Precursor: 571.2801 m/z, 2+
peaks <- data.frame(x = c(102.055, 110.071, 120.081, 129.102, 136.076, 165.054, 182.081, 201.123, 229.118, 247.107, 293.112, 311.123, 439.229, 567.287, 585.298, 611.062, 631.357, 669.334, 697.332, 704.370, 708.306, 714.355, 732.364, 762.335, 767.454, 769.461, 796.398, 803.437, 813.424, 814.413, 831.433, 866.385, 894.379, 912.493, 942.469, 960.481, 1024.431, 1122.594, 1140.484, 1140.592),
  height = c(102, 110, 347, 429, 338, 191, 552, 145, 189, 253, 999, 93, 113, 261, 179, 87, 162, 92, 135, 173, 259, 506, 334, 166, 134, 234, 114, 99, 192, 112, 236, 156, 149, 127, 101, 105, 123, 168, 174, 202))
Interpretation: ELREGFVEY (confidence 70%); EAKQQFVEY (confidence 15%)
Another sequence also explains some of the peaks.
Measured neutral mass: 1140.546 Da
Marked peaks for the leading candidate: 182.081 y1; 311.123 y2; 585.298 b5; 732.364 b6; 831.433 b7; 960.481 b8; 293.112 y2-H2O; 567.287 b5-H2O; 714.355 b6-H2O; 813.424 b7-H2O; 814.413 b7-NH3; 942.469 b8-H2O; 102.055 a1; 704.370 a6; 803.437 a7; 201.123 int VE-CO; 229.118 int VE; 120.081 F immonium; 136.076 Y immonium

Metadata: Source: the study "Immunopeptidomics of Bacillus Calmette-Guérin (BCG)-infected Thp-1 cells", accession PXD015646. Sample conditions: organism: Homo sapiens infected with Mycobacterium bovis BCG; strain: THP-1; material: macrophage-like cells (PMA-differentiated); treatment: infection with BCG-GFP; extract: HLA class I-bound peptides (W6/32 immunoprecipitation); fraction: pooled odd HPLC fractions. No protease was used to prepare these peptides. Instrument | Orbitrap Fusion Lumos.